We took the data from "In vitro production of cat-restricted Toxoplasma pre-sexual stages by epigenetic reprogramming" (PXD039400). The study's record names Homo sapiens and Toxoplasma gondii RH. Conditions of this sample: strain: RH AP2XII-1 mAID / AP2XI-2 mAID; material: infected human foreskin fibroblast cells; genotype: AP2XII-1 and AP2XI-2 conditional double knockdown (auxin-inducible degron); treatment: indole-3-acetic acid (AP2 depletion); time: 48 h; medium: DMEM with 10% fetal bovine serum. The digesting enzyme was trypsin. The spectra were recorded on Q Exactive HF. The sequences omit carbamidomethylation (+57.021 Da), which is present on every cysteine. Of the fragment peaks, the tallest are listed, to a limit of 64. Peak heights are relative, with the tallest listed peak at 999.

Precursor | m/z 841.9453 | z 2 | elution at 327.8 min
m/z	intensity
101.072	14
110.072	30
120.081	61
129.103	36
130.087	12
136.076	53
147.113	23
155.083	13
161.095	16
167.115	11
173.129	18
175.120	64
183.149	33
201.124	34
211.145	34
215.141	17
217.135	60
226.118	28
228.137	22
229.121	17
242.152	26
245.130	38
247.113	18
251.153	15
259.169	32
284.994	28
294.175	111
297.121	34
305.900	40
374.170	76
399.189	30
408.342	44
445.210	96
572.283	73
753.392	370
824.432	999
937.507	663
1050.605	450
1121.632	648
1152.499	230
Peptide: TSPFEALLASSFSGLR [0.90]
Modifications: none; Error: +5.1 ppm; Taxon: Toxoplasma gondii
Peak identities:
101.072	14	none
110.072	30	none
120.081	61	Imm-F
129.103	36	none
130.087	12	none
136.076	53	none
147.113	23	none
155.083	13	none
161.095	16	none
167.115	11	none
173.129	18	none
175.120	64	y1
183.149	33	none
201.124	34	none
211.145	34	none
215.141	17	none
217.135	60	int(PF-CO)
226.118	28	none
228.137	22	none
229.121	17	none
242.152	26	none
245.130	38	int(PF)
247.113	18	none
251.153	15	none
259.169	32	none
284.994	28	none
294.175	111	none
297.121	34	none
305.900	40	none
374.170	76	int(PFE)
399.189	30	none
408.342	44	none
445.210	96	int(PFEA)
572.283	73	none
753.392	370	y7
824.432	999	y8
937.507	663	y9
1050.605	450	y10
1121.632	648	y11
1152.499	230	none